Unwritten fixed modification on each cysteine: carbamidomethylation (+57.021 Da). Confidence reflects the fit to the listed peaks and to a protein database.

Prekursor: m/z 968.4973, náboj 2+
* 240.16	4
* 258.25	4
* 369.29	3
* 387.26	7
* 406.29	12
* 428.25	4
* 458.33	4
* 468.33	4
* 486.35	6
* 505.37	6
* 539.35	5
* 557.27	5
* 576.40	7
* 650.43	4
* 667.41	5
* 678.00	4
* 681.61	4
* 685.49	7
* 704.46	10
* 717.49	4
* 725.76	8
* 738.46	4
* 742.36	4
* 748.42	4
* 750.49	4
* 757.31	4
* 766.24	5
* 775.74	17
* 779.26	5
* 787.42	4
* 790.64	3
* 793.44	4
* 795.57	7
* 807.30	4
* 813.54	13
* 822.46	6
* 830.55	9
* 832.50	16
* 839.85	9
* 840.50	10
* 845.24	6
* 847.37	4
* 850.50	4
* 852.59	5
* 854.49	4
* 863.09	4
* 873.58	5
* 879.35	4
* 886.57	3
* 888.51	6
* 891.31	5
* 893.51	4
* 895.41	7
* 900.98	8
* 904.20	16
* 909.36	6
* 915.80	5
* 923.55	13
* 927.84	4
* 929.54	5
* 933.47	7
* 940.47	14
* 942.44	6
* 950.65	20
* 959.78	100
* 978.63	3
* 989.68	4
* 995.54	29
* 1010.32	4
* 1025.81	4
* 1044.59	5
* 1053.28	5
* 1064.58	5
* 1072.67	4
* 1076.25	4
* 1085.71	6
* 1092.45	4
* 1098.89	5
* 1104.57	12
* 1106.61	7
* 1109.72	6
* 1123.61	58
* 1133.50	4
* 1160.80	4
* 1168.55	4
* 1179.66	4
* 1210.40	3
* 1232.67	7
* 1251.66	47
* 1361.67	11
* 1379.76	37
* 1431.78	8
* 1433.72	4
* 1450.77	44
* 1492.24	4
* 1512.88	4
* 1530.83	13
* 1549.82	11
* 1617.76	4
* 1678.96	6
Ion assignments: y4 at 406.29 | y5 at 505.37 | y6 at 576.40 | y7 at 704.46 | y8 at 832.50 | y9 at 995.54 | y10 at 1123.61 | y11 at 1251.66 | y12 at 1379.76 | y13 at 1450.77 | y13^2 at 725.76 | y14 at 1549.82 | y14^2 at 775.74 | y15 at 1678.96 | y15^2 at 839.85 | y16^2 at 904.20 | b2 at 258.25 | b3 at 387.26 | b4 at 486.35 | b5 at 557.27 | b6 at 685.49 | b7 at 813.54 | b9 at 1104.57 | b10 at 1232.67 | b12 at 1431.78 | b13 at 1530.83 | y10-17 at 1106.61 | y12-18 at 1361.67 | y13-17 at 1433.72 | b2-18 at 240.16 | b3-18 at 369.29 | b4-18 at 468.33 | b5-18 at 539.35 | b6-18 at 667.41 | b7-18 at 795.57 | b8-18 at 923.55 | b13-18 at 1512.88 | a4 at 458.33 | precursor-18^2 at 959.78
Leading candidate: EKEVAQKQYQQAVSSGR
Assignment confidence: very strong, 99%
Formula: C81H134N26O29; Theoretical neutral mass: 1934.9810 Da; Mass error: -0.5 ppm; Explained intensity: 65%; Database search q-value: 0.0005; Protein match: Inter-alpha-trypsin inhibitor heavy chain H3 (LOC110080622, A0ABM5FCM8); Protein's organism: Pogona vitticeps; Order not fixed by the main ion series: S14-R17

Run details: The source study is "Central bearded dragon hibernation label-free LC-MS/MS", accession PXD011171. The sample was taken from Pogona vitticeps. The proteins were cleaved with trypsin. The mass spectrometer used for acquisition was Orbitrap Fusion Lumos. MS2 resolution: low (0.5 m/z tolerance).